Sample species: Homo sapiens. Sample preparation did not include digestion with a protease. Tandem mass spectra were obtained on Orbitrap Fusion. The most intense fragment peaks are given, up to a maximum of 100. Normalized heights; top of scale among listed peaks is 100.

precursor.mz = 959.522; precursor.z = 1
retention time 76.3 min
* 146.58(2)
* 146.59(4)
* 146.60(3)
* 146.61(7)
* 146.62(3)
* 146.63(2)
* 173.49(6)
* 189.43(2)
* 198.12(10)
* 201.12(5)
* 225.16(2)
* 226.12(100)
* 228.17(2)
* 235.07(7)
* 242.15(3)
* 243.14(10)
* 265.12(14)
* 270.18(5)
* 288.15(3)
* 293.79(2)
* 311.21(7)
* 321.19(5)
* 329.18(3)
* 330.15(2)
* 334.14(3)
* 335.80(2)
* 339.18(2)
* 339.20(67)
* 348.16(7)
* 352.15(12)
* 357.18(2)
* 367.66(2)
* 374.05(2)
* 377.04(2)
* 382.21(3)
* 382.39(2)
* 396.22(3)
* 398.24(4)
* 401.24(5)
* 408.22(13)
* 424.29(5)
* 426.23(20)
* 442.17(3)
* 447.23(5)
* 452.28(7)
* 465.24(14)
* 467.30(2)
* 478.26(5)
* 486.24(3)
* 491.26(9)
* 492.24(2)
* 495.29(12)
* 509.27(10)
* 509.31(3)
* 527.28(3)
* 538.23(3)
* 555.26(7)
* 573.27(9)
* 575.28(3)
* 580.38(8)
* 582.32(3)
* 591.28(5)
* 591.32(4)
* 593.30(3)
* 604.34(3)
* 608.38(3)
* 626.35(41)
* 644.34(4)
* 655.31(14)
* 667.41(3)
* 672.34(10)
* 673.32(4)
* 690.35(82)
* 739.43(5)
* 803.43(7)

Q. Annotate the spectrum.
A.
| m/z | ion |
|---|---|
| 265.12 | y2 |
| 352.15 | y3 |
| 465.24 | y4 |
| 593.30 | y5 |
| 690.35 | y6 |
| 803.43 | y7 |
| 270.18 | b3 |
| 495.29 | b5 |
| 201.12 | y2-CH4SO |
| 288.15 | y3-CH4SO |
| 334.14 | y3-H2O |
| 401.24 | y4-CH4SO |
| 447.23 | y4-H2O |
| 575.28 | y5-H2O |
| 626.35 | y6-CH4SO |
| 672.34 | y6-H2O |
| 673.32 | y6-NH3 |
| 739.43 | y7-CH4SO |
| 478.26 | b5-NH3 |
| 467.30 | a5 |
| 329.18 | internal QLS |
| 330.15 | internal LSM(+15.99)-H2O |
| 339.20 | internal LPQ |
| 348.16 | internal LSM(+15.99) |
| 426.23 | internal PQLS |
| 452.28 | internal LPQL |
| 573.27 | internal PQLSM(+15.99) |

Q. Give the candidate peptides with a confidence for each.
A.
* GVLPQLSM(+15.99)V | high, 99%

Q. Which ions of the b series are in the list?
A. b3 and b5.

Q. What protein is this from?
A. DNA replication licensing factor MCM2 (MCM2, P49736), residues 317 to 325.

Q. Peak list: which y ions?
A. y2, y3, y4, y5, y6 and y7.

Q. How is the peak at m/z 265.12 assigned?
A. That peak, m/z 265.12, is y2: the last 2 residues (MV), charge 1+.